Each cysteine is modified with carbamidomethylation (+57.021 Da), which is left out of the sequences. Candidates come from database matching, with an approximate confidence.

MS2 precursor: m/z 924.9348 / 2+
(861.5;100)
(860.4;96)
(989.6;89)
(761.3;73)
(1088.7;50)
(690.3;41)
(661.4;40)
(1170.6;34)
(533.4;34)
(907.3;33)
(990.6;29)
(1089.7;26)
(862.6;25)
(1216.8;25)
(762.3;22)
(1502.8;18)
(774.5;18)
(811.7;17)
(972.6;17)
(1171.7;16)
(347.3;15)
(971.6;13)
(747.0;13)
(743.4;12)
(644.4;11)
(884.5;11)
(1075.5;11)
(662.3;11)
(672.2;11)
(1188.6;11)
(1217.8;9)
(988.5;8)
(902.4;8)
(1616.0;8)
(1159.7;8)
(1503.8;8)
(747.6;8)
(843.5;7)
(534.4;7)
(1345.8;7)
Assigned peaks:
ion	m/z
y3	347.3
y5	533.4
y5+i	534.4
y6-NH3	644.4
y6	661.4
b6-H2O	672.2
b6	690.3
b7-H2O	743.4
y14²⁺	747.0
b7	761.3
b7+i	762.3
y7	774.5
y15²⁺	811.7
b8	860.4
y8	861.5
y8+i	862.6
y9-H2O	971.6
y9-NH3	972.6
b9	988.5
y9	989.6
y9+i	990.6
b10	1075.5
y10	1088.7
y10+i	1089.7
y11	1159.7
b11-H2O	1170.6
b11-H2O+i	1171.7
b11	1188.6
y12	1216.8
y12+i	1217.8
y13	1345.8
b14	1502.8
b14+i	1503.8
Peptide: (fo)-QAEM(ox)EGAVQSIQGELSK
Confidence in the match: 90%
Not ruled out: none close
PTMs: formylation on the N-terminus and oxidation on M4; Elemental formula: C75H125N21O31S; Monoisotopic mass: 1847.8571 Da; Intensity explained: 91%; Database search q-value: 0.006; Source protein: Caveolae-associated protein 1 (CAVIN1, Q6NZI2)

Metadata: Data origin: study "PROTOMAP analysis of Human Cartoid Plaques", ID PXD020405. Species: Homo sapiens. The sample: material: carotid atherosclerotic plaque tissue; clinical group: carotid atherosclerosis; method: SDS-PAGE in-gel tryptic digest, label-free LC-MS/MS; fraction: gel band 10. The digest was prepared with trypsin. Frag. method: CID. Fragment m/z values are accurate only to about 0.5.